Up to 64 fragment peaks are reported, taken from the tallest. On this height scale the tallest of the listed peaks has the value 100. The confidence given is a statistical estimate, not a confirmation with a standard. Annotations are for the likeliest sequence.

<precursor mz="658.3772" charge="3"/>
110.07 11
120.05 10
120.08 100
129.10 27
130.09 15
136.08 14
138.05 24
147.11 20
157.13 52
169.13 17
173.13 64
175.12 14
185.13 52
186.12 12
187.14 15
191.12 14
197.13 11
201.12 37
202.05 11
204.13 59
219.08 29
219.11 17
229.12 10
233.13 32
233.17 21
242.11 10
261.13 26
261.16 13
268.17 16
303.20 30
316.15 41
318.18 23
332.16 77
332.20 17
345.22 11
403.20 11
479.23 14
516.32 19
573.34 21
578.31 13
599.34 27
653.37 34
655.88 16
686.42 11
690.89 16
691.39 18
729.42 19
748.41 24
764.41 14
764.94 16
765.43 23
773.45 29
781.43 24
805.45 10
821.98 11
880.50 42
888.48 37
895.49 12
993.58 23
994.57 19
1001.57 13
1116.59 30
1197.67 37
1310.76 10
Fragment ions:
m/z 147.11: y1
m/z 204.13: y2
m/z 303.20: y3
m/z 516.32: y5
m/z 653.37: y6
m/z 781.43: y7
m/z 880.50: y8
m/z 993.58: y9
m/z 1197.67: y11
m/z 599.34: y11^2+
m/z 1310.76: y12
m/z 655.88: y12^2+
m/z 764.94: y14^2+
m/z 185.13: b2
m/z 332.16: b3
m/z 129.10: y1-H2O
m/z 130.09: y1-NH3
m/z 186.12: y2-H2O
m/z 764.41: y7-NH3
m/z 268.17: b3-CH4SO
m/z 157.13: a2
m/z 191.12: internal AF-CO
m/z 219.08: internal AM(ox)
m/z 219.11: internal AF
m/z 233.13: internal M(ox)L-CO
m/z 233.17: internal FL-CO
m/z 261.13: internal M(ox)L
m/z 261.16: internal FL
m/z 318.18: internal FLG
m/z 332.20: internal LAF
m/z 403.20: internal AM(ox)LA
m/z 479.23: internal M(ox)LAF
m/z 110.07: H immonium
m/z 120.08: F immonium
m/z 765.43: y14^2+ isotope
ID: LAM(ox)LAFLGFIVQHNVVGK - 90%
Precursor mass error: +6.6 ppm
Explained intensity: 63%
Backbone bonds with an ion: 13 of 17
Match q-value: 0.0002
Precursor neutral mass: 1972.110 Da
Order taken from the database: L1-A2, A5-F6, G8-F9, N14-V15

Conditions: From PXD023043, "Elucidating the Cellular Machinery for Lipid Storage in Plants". Source species: Nicotiana benthamiana. Experimental condition: material: leaf GFP affinity capture eluate; extract: GFP-Trap pull-down, in-gel trypsin digest. Protein cleavage by trypsin. Source instrument: Q Exactive.